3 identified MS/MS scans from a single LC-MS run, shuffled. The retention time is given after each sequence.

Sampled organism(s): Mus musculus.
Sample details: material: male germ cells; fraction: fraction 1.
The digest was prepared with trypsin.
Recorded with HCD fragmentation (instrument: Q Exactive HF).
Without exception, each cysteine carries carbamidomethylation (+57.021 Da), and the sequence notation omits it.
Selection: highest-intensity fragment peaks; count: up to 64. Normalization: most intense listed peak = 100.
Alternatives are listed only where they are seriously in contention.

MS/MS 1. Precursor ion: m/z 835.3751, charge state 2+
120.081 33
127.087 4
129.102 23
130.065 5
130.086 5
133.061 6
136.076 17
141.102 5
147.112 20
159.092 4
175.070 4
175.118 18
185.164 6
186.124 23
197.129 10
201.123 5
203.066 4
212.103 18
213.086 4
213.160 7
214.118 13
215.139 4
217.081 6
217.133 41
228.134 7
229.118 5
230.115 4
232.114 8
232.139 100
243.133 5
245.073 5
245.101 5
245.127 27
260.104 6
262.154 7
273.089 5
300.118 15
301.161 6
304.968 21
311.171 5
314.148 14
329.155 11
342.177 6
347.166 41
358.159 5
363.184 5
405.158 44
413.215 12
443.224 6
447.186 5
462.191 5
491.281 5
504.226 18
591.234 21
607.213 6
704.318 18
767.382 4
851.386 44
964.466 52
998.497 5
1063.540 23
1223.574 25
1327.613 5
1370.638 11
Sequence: SDPFCVLFIEDN[+0.9840]GR, near certain, 99%
Fragment ions: imm(F) at 120.081; a2 at 175.070; y1 at 175.118; internal VL-CO at 185.164; b2 at 203.066; internal DP at 213.086; internal VL at 213.160; internal IE-CO at 215.139; internal PF-CO at 217.133; y2 at 232.139; internal IE at 243.133; internal PF at 245.127; internal CV at 260.104; b3 at 300.118; y3-H2O at 329.155; y3 at 347.166; internal IED at 358.159; internal PFC at 405.158; b4 at 447.186; y4 at 462.191; internal PFCV at 504.226; y5 at 591.234; b5 at 607.213; y6 at 704.318; y7 at 851.386; y8 at 964.466; y9 at 1063.540; y10 at 1223.574; y11 at 1370.638
Elution time: 81.2 minutes

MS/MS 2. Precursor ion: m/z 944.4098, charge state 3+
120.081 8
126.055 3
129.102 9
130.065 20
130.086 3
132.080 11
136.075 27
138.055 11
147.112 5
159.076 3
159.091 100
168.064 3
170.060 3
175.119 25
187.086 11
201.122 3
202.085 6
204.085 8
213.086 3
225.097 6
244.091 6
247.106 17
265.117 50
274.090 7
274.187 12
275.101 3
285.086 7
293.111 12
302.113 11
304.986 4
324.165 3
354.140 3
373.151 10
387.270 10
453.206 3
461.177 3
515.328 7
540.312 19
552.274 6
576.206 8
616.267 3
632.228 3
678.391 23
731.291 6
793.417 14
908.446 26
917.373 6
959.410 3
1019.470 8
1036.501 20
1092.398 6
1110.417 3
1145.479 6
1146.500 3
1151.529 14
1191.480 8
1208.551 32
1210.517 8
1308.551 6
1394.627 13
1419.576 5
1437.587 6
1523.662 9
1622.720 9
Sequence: EYWDYESHVVEWGN[+0.9840]QDDYQLVR, near certain, 99%
Fragment ions: imm(Y) at 136.075; imm(W) at 159.091; y1 at 175.119; internal SH at 225.097; internal N[+0.9840]Q at 244.091; a2 at 265.117; y2 at 274.187; b2-H2O at 275.101; b2 at 293.111; internal WD at 302.113; internal SHV at 324.165; internal ESH at 354.140; internal EWG at 373.151; y3 at 387.270; internal ESHV at 453.206; b3-H2O at 461.177; y4 at 515.328; b4-H2O at 576.206; y5 at 678.391; y6 at 793.417; y7 at 908.446; y8-NH3 at 1019.470; y8 at 1036.501; b8-H2O at 1092.398; b8 at 1110.417; y9 at 1151.529; b9-H2O at 1191.480; y10 at 1208.551; b10 at 1308.551; y11 at 1394.627; b11-H2O at 1419.576; b11 at 1437.587; y12 at 1523.662
Elution time: 76.9 minutes

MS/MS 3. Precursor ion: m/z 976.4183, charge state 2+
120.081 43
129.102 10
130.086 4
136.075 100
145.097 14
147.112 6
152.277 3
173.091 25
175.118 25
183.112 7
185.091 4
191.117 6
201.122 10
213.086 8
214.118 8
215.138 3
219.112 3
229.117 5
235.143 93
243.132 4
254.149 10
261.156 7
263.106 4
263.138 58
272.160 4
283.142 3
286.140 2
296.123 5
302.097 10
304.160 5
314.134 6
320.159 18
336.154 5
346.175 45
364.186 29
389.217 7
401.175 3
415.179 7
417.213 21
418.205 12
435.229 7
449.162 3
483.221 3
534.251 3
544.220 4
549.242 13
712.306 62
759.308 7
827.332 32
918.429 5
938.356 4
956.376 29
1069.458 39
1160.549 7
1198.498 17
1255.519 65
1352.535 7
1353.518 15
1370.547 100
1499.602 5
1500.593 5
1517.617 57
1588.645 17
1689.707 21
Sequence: YVTAFN[+0.9840]GELEDYMNER, near certain, 99%
Fragment ions: imm(F) at 120.081; imm(Y) at 136.075; internal TA-CO at 145.097; internal TA at 173.091; y1 at 175.118; internal VT-H2O at 183.112; internal AF-CO at 191.117; internal VT at 201.122; internal EL-CO at 215.138; internal AF at 219.112; a2 at 235.143; internal EL at 243.132; internal VTA-H2O at 254.149; b2 at 263.138; internal VTA at 272.160; internal N[+0.9840]GE at 302.097; y2 at 304.160; internal TAF at 320.159; b3-H2O at 346.175; b3 at 364.186; y3-NH3 at 401.175; internal N[+0.9840]GEL at 415.179; b4-H2O at 417.213; y3 at 418.205; internal FN[+0.9840]GE at 449.162; y4 at 549.242; y5 at 712.306; y12^2+ at 759.308; y6 at 827.332; y7-H2O at 938.356; y7 at 956.376; y8 at 1069.458; y9 at 1198.498; y10 at 1255.519; y11-H2O at 1352.535; y11-NH3 at 1353.518; y11 at 1370.547; y12-H2O at 1499.602; y12-NH3 at 1500.593; y12 at 1517.617; y13 at 1588.645; y14 at 1689.707
Elution time: 74.9 minutes